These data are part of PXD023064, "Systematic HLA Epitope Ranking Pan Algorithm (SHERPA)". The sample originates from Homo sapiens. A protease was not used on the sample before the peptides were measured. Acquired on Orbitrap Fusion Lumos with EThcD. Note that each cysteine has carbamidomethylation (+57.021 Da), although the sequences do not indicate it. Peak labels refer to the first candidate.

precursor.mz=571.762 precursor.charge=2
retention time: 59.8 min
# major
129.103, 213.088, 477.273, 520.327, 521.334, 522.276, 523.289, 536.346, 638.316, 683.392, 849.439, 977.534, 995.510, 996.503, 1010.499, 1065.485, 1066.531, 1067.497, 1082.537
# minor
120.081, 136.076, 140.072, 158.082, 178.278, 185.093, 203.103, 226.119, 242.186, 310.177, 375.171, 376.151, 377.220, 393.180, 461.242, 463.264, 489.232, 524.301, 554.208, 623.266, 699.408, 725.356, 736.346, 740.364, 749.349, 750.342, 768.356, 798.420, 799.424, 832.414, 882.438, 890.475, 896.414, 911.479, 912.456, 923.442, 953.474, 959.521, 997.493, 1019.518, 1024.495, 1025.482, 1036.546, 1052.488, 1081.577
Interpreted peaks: Imm-F = 120.081, a2 = 203.103, b2-H2O = 213.088, y3 = 375.171, TFK internal = 377.220, b4-NH3 = 489.232, c4 = 523.289, c5 = 638.316, a6 = 740.364, z6 = 749.349, b6-H2O = 750.342, b6 = 768.356, c7 = 882.438, z7 = 896.414, c8 = 1010.499
Hits:
1) ETFKDFPQM: very high
Theoretical neutral mass: 1141.5114 Da
Intensity explained: 24%
Residues the ladder does not order: E1-T2